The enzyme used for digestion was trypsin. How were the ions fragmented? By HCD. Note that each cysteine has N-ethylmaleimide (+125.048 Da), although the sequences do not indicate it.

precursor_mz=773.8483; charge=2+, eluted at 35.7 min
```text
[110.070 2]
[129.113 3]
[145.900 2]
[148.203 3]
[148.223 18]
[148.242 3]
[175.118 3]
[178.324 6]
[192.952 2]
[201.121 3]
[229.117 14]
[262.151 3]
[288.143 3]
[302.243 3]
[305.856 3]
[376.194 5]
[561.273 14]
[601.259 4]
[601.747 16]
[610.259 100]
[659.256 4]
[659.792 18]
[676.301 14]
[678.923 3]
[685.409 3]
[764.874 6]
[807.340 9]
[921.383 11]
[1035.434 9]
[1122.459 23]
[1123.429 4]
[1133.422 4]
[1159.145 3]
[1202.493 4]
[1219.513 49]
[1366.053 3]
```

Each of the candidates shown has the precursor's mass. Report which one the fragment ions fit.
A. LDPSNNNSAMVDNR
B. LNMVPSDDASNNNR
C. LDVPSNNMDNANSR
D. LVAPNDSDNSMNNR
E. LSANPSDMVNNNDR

C = LDVPSNNMDNANSR.

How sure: 0.99
Fragment assignments:
ion	m/z
immonium R	129.113
y1	175.118
a2	201.121
b2	229.117
y2	262.151
y3	376.194
y5	561.273
y11-H2O(2+)	601.259
y11-NH3(2+)	601.747
y11(2+)	610.259
y12(2+)	659.792
y6	676.301
y7	807.340
y8	921.383
y9	1035.434
y10	1122.459
y11-NH3	1202.493
y11	1219.513